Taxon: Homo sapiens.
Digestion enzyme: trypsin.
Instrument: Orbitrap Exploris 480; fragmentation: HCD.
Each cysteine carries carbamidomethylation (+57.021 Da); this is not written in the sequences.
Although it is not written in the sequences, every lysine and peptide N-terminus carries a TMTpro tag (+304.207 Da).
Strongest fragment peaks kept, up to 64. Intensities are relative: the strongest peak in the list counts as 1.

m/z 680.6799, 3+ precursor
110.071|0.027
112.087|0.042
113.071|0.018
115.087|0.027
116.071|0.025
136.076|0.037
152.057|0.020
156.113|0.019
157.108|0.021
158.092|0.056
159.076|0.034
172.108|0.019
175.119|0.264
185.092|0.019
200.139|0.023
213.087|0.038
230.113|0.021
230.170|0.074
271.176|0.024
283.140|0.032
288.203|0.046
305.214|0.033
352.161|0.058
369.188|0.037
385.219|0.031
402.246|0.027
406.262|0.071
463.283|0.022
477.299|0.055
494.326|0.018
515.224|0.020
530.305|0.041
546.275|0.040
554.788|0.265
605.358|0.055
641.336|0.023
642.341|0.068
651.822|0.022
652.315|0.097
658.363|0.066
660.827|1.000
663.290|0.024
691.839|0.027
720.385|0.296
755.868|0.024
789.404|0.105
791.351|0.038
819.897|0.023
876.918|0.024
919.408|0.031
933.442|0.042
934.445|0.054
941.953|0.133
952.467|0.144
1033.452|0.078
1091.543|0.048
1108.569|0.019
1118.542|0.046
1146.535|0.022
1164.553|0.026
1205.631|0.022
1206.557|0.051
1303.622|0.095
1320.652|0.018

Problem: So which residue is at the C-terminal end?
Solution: Arginine, written R.

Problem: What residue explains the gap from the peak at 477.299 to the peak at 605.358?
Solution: The difference is 128.059, which corresponds to glutamine (Q), residue mass 128.059.

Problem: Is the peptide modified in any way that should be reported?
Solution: No reportable modification.

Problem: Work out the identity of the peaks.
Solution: 175.119 -> y1, 288.203 -> y2, 402.246 -> y3, 530.305 -> y4, 658.363 -> y5, 789.404 -> y6, 952.467 -> y7, 1108.569 -> y8, 554.788 -> y8^2+, 1320.652 -> y10, 660.827 -> y10^2+, 406.262 -> b1, 477.299 -> b2, 605.358 -> b3, 720.385 -> b4, 691.839 -> b9^2+, 755.868 -> b10^2+, 819.897 -> b11^2+, 876.918 -> b12^2+, 157.108 -> y1-H2O, 158.092 -> y1-NH3, 271.176 -> y2-NH3, 385.219 -> y3-NH3, 641.336 -> y5-NH3, 1091.543 -> y8-NH3, 546.275 -> y8-NH3^2+, 1303.622 -> y10-NH3, 651.822 -> y10-H2O^2+, 652.315 -> y10-NH3^2+, 185.092 -> DP-CO internal, 213.087 -> DP internal, 369.188 -> PDR internal, 663.290 -> PDRYM internal, 791.351 -> PDRYMQ internal, 112.087 -> imm. R-NH3, 136.076 -> imm. Y, 305.214 -> intact tag

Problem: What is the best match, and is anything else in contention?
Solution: TAQDPDRYMQQNIR (high, 99%)

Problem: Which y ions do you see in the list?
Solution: y1, y2, y3, y4, y5, y6, y7, y8 and y10.

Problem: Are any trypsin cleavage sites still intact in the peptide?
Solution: Yes, 1: after R7.

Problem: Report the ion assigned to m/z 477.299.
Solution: Assignment for m/z 477.299: b2, i.e. the first 2 residues (TA), charge 1+.

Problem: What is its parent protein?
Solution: Cadherin-2 (CDH2, P19022), residues 520 to 533.